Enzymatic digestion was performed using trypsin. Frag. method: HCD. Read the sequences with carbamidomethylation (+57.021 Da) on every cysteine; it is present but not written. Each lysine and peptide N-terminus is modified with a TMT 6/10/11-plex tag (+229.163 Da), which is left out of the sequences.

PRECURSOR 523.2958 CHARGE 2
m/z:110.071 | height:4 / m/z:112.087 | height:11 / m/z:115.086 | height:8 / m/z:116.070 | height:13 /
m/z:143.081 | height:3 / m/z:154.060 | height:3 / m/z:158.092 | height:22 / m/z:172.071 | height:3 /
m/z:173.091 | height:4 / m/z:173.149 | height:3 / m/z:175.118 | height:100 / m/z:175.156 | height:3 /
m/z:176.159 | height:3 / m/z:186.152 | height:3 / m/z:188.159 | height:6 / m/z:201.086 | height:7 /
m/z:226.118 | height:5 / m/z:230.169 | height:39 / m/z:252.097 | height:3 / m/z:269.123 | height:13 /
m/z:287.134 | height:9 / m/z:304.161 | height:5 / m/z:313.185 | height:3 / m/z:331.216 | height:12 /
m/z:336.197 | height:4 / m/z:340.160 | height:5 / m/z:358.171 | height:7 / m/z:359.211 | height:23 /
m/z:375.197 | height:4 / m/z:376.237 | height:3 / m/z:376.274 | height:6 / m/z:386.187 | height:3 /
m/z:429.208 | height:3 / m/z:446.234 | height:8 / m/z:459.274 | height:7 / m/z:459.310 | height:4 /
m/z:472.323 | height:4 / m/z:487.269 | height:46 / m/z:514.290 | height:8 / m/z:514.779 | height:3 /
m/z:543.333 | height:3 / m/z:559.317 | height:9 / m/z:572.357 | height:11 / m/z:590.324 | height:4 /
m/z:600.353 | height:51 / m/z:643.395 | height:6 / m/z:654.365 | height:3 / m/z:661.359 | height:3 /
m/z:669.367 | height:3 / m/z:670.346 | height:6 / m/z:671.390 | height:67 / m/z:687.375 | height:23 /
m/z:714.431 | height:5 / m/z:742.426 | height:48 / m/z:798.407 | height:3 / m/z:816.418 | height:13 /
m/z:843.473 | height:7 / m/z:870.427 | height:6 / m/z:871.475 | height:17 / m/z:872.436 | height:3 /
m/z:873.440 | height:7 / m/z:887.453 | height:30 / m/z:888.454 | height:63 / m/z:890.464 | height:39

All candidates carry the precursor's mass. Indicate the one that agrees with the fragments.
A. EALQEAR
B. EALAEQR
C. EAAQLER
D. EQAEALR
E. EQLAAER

It is E, EQLAAER.

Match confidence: firm
Peak identities: y1 at 175.118; y2 at 304.161; y3 at 375.197; y4 at 446.234; y5 at 559.317; y6 at 687.375; b1 at 359.211; b2 at 487.269; b3 at 600.353; b4 at 671.390; b5 at 742.426; b6 at 871.475; y1-NH3 at 158.092; y2-NH3 at 287.134; y3-NH3 at 358.171; y4-NH3 at 429.208; y6-H2O at 669.367; y6-NH3 at 670.346; b4-NH3 at 654.365; a1 at 331.216; a2 at 459.274; a3 at 572.357; a4 at 643.395; a5 at 714.431; a6 at 843.473; p-H2O(2+) at 514.290; p-NH3(2+) at 514.779; int. AA-CO at 115.086; int. AA at 143.081; int. AE-CO at 173.091; int. AE at 201.086; int. QLA at 313.185; R-NH3 immonium at 112.087; tag ion at 230.169